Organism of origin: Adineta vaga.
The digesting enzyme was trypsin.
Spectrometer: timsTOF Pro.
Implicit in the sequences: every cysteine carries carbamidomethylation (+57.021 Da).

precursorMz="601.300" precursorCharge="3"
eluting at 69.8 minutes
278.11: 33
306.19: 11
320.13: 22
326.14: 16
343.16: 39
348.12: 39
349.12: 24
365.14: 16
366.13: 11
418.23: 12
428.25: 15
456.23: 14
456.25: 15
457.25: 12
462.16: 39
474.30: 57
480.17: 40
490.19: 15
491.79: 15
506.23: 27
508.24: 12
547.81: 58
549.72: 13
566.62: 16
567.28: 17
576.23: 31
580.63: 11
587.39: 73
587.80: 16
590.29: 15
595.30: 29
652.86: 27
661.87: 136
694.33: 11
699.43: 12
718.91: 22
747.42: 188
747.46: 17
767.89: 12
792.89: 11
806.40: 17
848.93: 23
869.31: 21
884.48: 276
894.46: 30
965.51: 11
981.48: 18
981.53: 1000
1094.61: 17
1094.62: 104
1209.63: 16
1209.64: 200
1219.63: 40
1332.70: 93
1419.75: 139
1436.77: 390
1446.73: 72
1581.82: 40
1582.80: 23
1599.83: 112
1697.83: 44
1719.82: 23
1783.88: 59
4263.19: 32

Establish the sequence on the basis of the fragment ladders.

The neutral mass calculated from the precursor m/z 601.300 and charge 3+ is 1800.878 Da.

In the y series, reading runs from the C-terminus and begins at water plus a proton (19.018):
y ion 474.30: +455.28 = an open gap
y ion 587.39: +113.09 = L/I
y ion 747.42: +160.03 = C(+57.02)
y ion 884.48: +137.06 = H
y ion 981.53: +97.05 = P
y ion 1094.62: +113.09 = L/I
y ion 1209.64: +115.02 = D
y ion 1436.77: +227.13 = a gap (could be A + R, or L/I + N, or Q + V, in either order)
y ion 1599.83: +163.06 = Y
Interval from the last y ion to the full peptide (MH+): 202.06 = a gap (could be D + S, in either order)

Start at 1.007 (a proton) and follow the b series from the N-terminus:
b ion 366.13: +365.12 = an open gap
b ion 480.17: +114.04 = N

Across the two ladders, b 480.17 to the complement of y 1209.64: 113.08 = L/I

Result: [gap 202.06]YNLDLPHCL[gap 455.28], incomplete where a mass is shown. Any L could be I.

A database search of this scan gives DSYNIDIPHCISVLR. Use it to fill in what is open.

202.06 Da is DS, whose residues add up to 202.059.
455.28 Da is SVLR, whose residues add up to 455.286.
Total: 1800.883 Da calculated, 1800.878 Da from the precursor.

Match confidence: very strong
Fragment annotation:
y4 474.30
y5 587.39
y6 747.42
y7 884.48
y8 981.53
y9 1094.62
y9^2+ 547.81
y10 1209.64
y11^2+ 661.87
y12 1436.77
y13 1599.83
b3 366.13
b4 480.17
y11-H2O^2+ 652.86
y12-NH3 1419.75
y13-H2O 1581.82
y13-NH3 1582.80
b3-H2O 348.12
b4-H2O 462.16
b5-NH3 576.23
p-H2O^3+ 595.30
int YN 278.11
int NID 343.16
int SYN 365.14
int YNID 506.23
int IPHC 508.24